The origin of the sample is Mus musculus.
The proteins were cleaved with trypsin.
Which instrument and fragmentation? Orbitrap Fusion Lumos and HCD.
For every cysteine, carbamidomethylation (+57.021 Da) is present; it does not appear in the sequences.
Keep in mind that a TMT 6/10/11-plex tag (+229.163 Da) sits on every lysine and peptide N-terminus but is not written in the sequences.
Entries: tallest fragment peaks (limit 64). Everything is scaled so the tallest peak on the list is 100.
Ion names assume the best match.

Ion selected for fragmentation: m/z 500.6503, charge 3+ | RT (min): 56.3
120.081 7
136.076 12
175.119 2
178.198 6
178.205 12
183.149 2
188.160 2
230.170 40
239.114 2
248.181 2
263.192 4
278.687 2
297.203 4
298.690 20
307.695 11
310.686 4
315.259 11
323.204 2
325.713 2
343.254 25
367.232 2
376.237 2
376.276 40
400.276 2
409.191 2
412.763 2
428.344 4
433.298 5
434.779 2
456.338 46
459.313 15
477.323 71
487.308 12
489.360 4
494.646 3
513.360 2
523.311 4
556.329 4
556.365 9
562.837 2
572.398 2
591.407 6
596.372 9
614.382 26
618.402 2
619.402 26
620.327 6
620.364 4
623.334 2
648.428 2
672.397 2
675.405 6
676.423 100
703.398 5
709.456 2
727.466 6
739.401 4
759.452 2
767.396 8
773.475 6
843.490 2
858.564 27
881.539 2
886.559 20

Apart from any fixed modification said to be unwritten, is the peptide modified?
No, none.

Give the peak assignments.
376.276,y(1)
477.323,y(2)
614.382,y(3)
307.695,y(3)^2
727.466,y(4)
412.763,y(5)^2
881.539,y(6)
343.254,b(1)
456.338,b(2)
619.402,b(3)
676.423,b(4)
773.475,b(5)
886.559,b(6)
562.837,b(8)^2
459.313,y(2)-H2O
596.372,y(3)-H2O
298.690,y(3)-H2O^2
709.456,y(4)-H2O
315.259,a(1)
428.344,a(2)
591.407,a(3)
648.428,a(4)
858.564,a(6)
494.646,precursor-H2O^3
239.114,internal-HT
136.076,immonium Y
230.170,cleaved tag

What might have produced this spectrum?
ILYGPLHTK - very strong